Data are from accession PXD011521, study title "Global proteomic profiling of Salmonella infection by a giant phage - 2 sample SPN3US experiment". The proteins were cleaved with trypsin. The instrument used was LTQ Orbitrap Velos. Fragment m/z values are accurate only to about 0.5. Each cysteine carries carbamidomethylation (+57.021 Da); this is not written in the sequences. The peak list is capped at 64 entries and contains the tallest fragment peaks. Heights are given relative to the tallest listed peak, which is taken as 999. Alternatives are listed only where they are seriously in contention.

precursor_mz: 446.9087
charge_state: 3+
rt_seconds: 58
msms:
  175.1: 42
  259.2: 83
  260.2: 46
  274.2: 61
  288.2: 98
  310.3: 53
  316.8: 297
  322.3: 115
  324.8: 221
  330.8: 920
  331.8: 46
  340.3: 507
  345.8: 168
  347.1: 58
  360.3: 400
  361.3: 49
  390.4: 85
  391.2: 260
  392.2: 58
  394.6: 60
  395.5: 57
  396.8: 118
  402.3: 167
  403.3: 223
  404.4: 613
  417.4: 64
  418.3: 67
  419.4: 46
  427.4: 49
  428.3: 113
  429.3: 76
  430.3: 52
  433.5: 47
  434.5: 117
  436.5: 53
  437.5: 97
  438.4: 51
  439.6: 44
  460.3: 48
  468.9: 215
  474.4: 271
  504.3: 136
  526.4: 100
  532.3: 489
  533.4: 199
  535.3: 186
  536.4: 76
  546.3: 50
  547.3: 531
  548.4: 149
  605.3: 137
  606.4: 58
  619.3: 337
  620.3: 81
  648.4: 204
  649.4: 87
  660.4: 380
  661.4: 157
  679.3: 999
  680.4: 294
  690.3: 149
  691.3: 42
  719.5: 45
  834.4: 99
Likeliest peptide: AHPQLLFEDLR (99%)
Mods: none; Bond coverage: 6 of 10; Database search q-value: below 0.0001
Labelled peaks: 679.3 [y5]; 330.8 [b6 2+]; 404.4 [b7 2+]; 547.3 [b5]; 340.3 [y5 2+]; 532.3 [y4]; 660.4 [b6]; 680.4 [y5 M+1]; 403.3 [y3]; 468.9 [b8 2+]; 533.4 [y4 M+1]; 661.4 [b6 M+1]; 548.4 [b5 M+1]; 396.8 [y6 2+]; 526.4 [b9 2+]; 288.2 [y2]; 274.2 [b5 2+]; 175.1 [y1]